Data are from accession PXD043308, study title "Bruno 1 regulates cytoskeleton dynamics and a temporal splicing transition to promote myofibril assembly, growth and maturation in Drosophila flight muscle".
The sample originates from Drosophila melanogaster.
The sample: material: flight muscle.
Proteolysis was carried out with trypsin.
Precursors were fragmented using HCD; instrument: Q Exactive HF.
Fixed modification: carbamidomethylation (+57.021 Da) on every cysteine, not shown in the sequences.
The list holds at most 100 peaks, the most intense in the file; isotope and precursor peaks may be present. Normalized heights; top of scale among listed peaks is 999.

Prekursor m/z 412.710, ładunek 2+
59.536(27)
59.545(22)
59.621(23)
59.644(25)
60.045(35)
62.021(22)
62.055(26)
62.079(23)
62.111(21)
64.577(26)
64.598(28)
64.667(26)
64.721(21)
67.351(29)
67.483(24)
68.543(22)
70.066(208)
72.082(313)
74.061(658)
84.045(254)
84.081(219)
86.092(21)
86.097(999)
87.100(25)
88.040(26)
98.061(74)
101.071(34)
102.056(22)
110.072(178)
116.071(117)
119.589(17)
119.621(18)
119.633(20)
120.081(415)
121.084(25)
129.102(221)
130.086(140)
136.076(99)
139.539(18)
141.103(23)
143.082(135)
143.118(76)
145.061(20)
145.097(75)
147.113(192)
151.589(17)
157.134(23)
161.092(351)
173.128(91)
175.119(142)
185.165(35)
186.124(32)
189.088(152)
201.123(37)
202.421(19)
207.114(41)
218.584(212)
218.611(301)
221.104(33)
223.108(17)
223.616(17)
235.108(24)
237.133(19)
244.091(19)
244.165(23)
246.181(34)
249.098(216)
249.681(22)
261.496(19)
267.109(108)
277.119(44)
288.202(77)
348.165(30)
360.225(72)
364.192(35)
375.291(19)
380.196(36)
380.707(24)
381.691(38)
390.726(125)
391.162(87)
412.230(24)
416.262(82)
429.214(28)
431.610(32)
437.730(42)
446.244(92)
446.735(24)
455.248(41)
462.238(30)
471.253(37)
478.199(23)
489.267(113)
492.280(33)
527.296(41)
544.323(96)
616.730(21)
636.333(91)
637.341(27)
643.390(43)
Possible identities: {"TSFENVK": "secure, 98%"}
Modified residues: none; Calculated mass: 823.4076 Da; Matched intensity: 40%; Bonds covered: 5 of 6; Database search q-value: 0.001; Organism: Drosophila melanogaster; Neutral mass: 823.405 Da
Ion assignments: immonium S 60.045, immonium V 72.082, a1 74.061, immonium E-18 84.045, immonium K-17 84.081, immonium E 102.056, immonium F 120.081, immonium F iso1 121.084, y1-18 129.102, y1-17 130.086, y1 147.113, a2 161.092, b2 189.088, y2 246.181, y3 360.225, int. FEN 391.162, y4-18 471.253, y4 489.267, y5 636.333, y5 iso1 637.341